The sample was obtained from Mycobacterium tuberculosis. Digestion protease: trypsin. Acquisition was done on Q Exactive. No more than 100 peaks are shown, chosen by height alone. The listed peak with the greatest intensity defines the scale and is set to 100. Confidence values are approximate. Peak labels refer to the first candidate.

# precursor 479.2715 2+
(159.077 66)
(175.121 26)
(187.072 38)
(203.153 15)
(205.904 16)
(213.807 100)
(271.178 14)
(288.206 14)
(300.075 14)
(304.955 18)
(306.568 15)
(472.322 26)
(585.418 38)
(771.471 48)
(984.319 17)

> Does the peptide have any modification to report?
No.

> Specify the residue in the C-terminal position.
Arginine (R).

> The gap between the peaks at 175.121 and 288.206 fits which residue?
The spacing of 113.085 matches leucine or isoleucine (L/I), whose residue mass is 113.084.

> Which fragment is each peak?
y1 +R 175.121, y2 +L 288.206, y4 +AL 472.322, y5 +L 585.418, y7 +GE 771.471, b2 +DA 187.072, y2-NH3 271.178, a2 159.077

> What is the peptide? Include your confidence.
DAGELALLR, probability 99%

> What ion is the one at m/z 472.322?
m/z 472.322 is labelled y4, which refers to the last 4 residues (ALLR), charge 1+.

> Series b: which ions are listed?
b2.